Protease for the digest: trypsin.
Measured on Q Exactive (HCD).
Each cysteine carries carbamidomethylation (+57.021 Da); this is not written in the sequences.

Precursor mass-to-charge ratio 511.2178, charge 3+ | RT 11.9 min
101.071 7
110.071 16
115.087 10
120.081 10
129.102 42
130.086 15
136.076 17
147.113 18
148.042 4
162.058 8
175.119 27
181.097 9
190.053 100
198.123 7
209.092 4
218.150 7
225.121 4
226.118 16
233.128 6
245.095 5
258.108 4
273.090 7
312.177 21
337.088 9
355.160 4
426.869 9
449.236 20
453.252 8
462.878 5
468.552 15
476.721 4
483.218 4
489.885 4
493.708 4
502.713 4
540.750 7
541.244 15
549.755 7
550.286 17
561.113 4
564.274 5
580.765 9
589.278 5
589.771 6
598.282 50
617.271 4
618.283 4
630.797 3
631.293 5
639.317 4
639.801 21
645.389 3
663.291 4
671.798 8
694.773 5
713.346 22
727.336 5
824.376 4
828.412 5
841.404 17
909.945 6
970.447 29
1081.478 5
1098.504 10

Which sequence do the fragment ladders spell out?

Since the precursor at m/z 511.2178 has charge 3+, its neutral mass is 1530.632 Da.

y ions: C-terminus first, starting mass water plus a proton (19.018):
y1 175.119: +156.101 = R
y2 312.177: +137.058 = H
y3 449.236: +137.059 = H
y4 550.286: +101.050 = T
y5 713.346: +163.060 = Y
y6 841.404: +128.058 = Q
y7 970.447: +129.043 = E
y8 1098.504: +128.057 = Q
Gap from the last y ion to MH+: 433.13 = an open gap

b series (read from the N-terminus; start 1.007, a proton):
b1 190.053: +189.046 = M(+15.99) with the terminal +42.01
b2 337.088: +147.035 = M(+15.99)

Joining the ladders at b 337.088 and y 1098.504: 97.05 = P

(ac)-M(ox)M(ox)PQEQYTHHR is the matched peptide, and its calculated mass is 1530.634 Da.

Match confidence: very high, 99%
Ions assigned: 101.071 immonium Q, 110.071 immonium H, 136.076 immonium Y, 162.058 a1, 175.119 y1, 190.053 b1, 198.123 internal PQ-CO, 225.121 y3^2, 226.118 internal PQ, 245.095 internal M(ox)P, 258.108 internal QE, 273.090 b2-CH4SO, 312.177 y2, 337.088 b2, 355.160 internal PQE, 449.236 y3, 476.721 y7-H2O^2, 483.218 internal PQEQ, 489.885 parent-CH4SO^3, 540.750 y8-H2O^2, 541.244 y8-NH3^2, 549.755 y8^2, 550.286 y4, 589.278 y9-H2O^2, 589.771 y9-NH3^2, 598.282 y9^2, 639.801 y10-CH4SO^2, 663.291 y10-NH3^2, 671.798 y10^2, 713.346 y5, 824.376 y6-NH3, 841.404 y6, 970.447 y7, 1081.478 y8-NH3, 1098.504 y8